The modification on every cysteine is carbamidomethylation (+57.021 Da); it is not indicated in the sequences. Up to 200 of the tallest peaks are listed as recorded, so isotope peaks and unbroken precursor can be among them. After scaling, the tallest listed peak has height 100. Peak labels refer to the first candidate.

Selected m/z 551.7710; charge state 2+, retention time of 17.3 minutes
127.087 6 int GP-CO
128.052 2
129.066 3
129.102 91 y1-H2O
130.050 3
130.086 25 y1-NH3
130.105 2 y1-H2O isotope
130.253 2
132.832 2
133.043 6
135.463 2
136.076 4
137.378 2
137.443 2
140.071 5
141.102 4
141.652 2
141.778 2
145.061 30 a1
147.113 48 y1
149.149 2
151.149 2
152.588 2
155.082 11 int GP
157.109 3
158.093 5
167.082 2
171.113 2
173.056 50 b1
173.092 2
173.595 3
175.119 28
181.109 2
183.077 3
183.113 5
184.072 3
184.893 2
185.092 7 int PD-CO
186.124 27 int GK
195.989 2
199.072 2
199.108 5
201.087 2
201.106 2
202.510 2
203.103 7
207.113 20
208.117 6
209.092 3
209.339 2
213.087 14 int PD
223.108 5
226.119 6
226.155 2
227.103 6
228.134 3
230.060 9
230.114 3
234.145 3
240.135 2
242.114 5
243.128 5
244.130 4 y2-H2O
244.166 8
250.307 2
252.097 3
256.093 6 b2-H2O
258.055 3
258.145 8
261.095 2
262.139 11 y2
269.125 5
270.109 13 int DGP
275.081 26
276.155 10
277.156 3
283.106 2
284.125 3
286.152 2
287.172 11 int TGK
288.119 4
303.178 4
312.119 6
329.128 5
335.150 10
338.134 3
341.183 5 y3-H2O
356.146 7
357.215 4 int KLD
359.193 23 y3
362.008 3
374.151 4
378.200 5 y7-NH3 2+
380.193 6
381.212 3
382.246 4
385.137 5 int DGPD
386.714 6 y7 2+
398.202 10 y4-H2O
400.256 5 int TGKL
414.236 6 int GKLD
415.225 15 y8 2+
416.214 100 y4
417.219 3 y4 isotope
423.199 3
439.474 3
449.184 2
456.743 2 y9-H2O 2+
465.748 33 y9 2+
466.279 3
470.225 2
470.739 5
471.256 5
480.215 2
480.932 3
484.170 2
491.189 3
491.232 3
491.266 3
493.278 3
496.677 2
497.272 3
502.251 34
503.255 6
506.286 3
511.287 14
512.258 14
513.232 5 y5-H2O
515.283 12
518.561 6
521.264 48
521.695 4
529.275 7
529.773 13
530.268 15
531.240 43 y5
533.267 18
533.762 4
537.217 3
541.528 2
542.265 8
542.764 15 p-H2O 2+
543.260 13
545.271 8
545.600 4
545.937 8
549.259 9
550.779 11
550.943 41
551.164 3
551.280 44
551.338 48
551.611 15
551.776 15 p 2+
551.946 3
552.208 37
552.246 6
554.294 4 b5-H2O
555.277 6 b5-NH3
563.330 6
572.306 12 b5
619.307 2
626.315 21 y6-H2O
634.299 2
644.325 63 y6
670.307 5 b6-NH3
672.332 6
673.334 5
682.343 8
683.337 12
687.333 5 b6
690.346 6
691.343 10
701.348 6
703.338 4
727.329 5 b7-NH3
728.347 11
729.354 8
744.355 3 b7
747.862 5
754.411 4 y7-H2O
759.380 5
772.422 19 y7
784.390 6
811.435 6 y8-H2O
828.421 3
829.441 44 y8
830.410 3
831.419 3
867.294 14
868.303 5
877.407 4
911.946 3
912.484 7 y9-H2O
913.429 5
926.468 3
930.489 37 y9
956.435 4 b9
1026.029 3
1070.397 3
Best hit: (+43.01)-ETGKLDGPDK
ID confidence: 99%
PTMs: carbamylation on the N-terminus
Calculated monoisotopic mass: 1101.5302 Da
Mass error: -2.5 ppm
Explained intensity: 47%
Protein: NAD-dependent protein deacetylase sirtuin-3, mitochondrial (SIRT3, Q9NTG7)
Location: 390-399
Protein's organism: Homo sapiens
Neutral mass: 1101.527 Da

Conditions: The analysed material came from Homo sapiens. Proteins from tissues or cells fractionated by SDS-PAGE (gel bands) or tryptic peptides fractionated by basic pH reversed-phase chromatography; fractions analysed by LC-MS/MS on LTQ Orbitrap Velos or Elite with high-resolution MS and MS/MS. The sample: clinical group: histologically normal; time: adult; material: CD4+ T cells; extract: basic reversed-phase peptide fractionation; method: basic reversed-phase fractionation, LTQ Orbitrap Elite; fraction: 01. Enzyme used for proteolysis: trypsin. Fragmentation technique: HCD.